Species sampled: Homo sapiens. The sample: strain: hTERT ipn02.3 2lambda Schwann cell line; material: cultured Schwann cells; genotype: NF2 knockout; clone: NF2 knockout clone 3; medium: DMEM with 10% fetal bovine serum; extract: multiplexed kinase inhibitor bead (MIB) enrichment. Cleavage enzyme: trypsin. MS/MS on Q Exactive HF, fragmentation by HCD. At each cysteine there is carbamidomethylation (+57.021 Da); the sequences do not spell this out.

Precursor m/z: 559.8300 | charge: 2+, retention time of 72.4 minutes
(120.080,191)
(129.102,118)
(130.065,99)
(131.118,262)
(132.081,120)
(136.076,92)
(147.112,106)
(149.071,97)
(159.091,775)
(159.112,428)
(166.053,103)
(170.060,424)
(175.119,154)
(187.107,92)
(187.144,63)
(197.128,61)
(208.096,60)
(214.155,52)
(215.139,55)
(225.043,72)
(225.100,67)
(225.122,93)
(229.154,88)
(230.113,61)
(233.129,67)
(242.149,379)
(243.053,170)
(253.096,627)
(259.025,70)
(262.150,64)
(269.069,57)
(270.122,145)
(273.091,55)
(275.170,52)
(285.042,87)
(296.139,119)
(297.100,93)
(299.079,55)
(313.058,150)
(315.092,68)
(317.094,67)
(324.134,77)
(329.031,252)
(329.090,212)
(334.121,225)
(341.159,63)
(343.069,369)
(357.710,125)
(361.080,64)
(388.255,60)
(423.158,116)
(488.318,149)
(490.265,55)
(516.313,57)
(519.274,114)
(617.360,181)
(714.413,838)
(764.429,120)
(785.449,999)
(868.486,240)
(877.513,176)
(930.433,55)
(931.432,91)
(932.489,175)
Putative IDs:
1) LQIFTQLQK (90%)
Protein: Serine/threonine-protein kinase Nek9 (NEK9, Q8TD19) | Taxon: Homo sapiens | Termini: one end was not made by the enzyme | Order not fixed by the main ion series: L1-Q2
Explained peaks: 147.11 (y1), 275.17 (y2), 388.26 (y3), 516.31 (y4), 617.36 (y5), 764.43 (y6), 877.51 (y7), 242.15 (b2), 129.10 (y1-H2O), 225.12 (b2-NH3), 214.16 (a2), 120.08 (Imm-F)